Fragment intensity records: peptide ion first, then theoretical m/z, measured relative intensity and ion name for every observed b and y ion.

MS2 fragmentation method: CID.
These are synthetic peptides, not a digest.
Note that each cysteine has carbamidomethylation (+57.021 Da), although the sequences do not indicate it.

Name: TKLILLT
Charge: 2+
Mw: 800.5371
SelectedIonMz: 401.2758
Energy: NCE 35
peaks:
- [120.066, 15, "y1"]
- [230.150, 20, "b2"]
- [233.150, 15, "y2"]
- [285.205, 1, "b5 2+"]
- [341.747, 23, "b6 2+"]
- [343.234, 3, "b3"]
- [346.234, 34, "y3"]
- [456.318, 65, "b4"]
- [459.318, 3, "y4"]
- [569.402, 29, "b5"]
- [572.402, 27, "y5"]
- [682.486, 100, "b6"]
- [700.497, 1, "y6"]

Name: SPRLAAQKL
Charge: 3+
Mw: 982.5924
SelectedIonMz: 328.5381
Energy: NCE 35
peaks:
- [132.102, 6, "y1"]
- [185.092, 6, "b2"]
- [227.642, 9, "b4 2+"]
- [230.150, 15, "y4 2+"]
- [263.161, 50, "b5 2+"]
- [265.668, 9, "y5 2+"]
- [298.679, 100, "b6 2+"]
- [322.211, 47, "y6 2+"]
- [388.255, 12, "y3"]
- [400.261, 26, "y7 2+"]
- [426.756, 12, "b8 2+"]
- [448.787, 56, "y8 2+"]
- [454.277, 12, "b4"]
- [459.293, 53, "y4"]
- [525.314, 12, "b5"]
- [530.330, 6, "y5"]
- [596.352, 3, "b6"]

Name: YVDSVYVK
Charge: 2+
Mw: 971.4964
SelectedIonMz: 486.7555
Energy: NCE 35
peaks:
- [246.181, 1, "y2"]
- [263.139, 26, "b2"]
- [378.166, 4, "b3"]
- [409.245, 3, "y3"]
- [465.198, 2, "b4"]
- [508.313, 2, "y4"]
- [564.266, 1, "b5"]
- [595.345, 6, "y5"]
- [710.372, 100, "y6"]
- [809.440, 5, "y7"]
- [826.398, 1, "b7"]

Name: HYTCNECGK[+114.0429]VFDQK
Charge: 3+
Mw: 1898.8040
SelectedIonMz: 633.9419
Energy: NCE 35
peaks:
- [275.171, 38, "y2"]
- [301.130, 25, "b2"]
- [338.629, 2, "b5 2+"]
- [390.198, 19, "y3"]
- [402.177, 7, "b3"]
- [403.150, 20, "b6 2+"]
- [439.740, 5, "y6 2+"]
- [468.251, 7, "y7 2+"]
- [483.166, 2, "b7 2+"]
- [511.676, 1, "b8 2+"]
- [537.267, 52, "y4"]
- [548.266, 23, "y8 2+"]
- [562.208, 13, "b4"]
- [612.788, 7, "y9 2+"]
- [636.335, 2, "y5"]
- [669.809, 4, "y10 2+"]
- [676.251, 22, "b5"]
- [682.280, 22, "b10 2+"]
- [749.824, 3, "y11 2+"]
- [800.348, 43, "y12 2+"]
- [805.293, 64, "b6"]
- [813.327, 100, "b12 2+"]
- [877.357, 14, "b13 2+"]
- [878.473, 11, "y6"]
- [881.880, 19, "y13 2+"]
- [935.495, 27, "y7"]
- [965.324, 23, "b7"]
- [1022.345, 12, "b8"]
- [1095.525, 10, "y8"]
- [1224.568, 2, "y9"]
- [1264.483, 1, "b9"]

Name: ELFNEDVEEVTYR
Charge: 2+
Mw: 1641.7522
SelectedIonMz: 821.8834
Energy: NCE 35
peaks:
- [243.134, 3, "b2"]
- [338.182, 22, "y2"]
- [390.202, 3, "b3"]
- [439.230, 90, "y3"]
- [504.245, 4, "b4"]
- [505.743, 4, "y8 2+"]
- [538.298, 35, "y4"]
- [570.264, 2, "y9 2+"]
- [627.286, 5, "y10 2+"]
- [633.288, 15, "b5"]
- [667.341, 48, "y5"]
- [700.820, 66, "y11 2+"]
- [748.315, 9, "b6"]
- [757.362, 7, "y12 2+"]
- [796.384, 100, "y6"]
- [847.383, 13, "b7"]
- [895.452, 31, "y7"]
- [976.426, 10, "b8"]
- [1010.479, 76, "y8"]
- [1105.468, 11, "b9"]
- [1139.521, 27, "y9"]
- [1204.537, 32, "b10"]
- [1253.564, 29, "y10"]
- [1305.584, 7, "b11"]
- [1400.633, 16, "y11"]
- [1468.648, 2, "b12"]

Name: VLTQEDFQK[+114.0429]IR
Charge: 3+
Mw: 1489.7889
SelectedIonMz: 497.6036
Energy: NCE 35
peaks:
- [175.119, 2, "y1"]
- [213.160, 7, "b2"]
- [288.203, 7, "y2"]
- [329.703, 2, "y4 2+"]
- [403.238, 16, "y5 2+"]
- [460.751, 2, "y6 2+"]
- [525.272, 2, "y7 2+"]
- [530.341, 10, "y3"]
- [589.302, 2, "y8 2+"]
- [639.826, 100, "y9 2+"]
- [658.399, 3, "y4"]
- [686.336, 3, "b6"]
- [696.367, 8, "y10 2+"]

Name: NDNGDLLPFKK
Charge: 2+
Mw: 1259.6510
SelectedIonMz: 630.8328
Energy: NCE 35
peaks:
- [230.077, 8, "b2"]
- [275.208, 5, "y2"]
- [344.120, 3, "b3"]
- [373.252, 13, "y6 2+"]
- [401.142, 4, "b4"]
- [422.276, 3, "y3"]
- [459.276, 1, "y8 2+"]
- [516.168, 55, "b5"]
- [519.329, 100, "y4"]
- [557.780, 2, "b10 2+"]
- [573.811, 11, "y10 2+"]
- [742.337, 15, "b7"]
- [745.497, 26, "y6"]
- [860.524, 8, "y7"]
- [917.545, 17, "y8"]
- [986.458, 2, "b9"]
- [1031.588, 12, "y9"]
- [1114.553, 4, "b10"]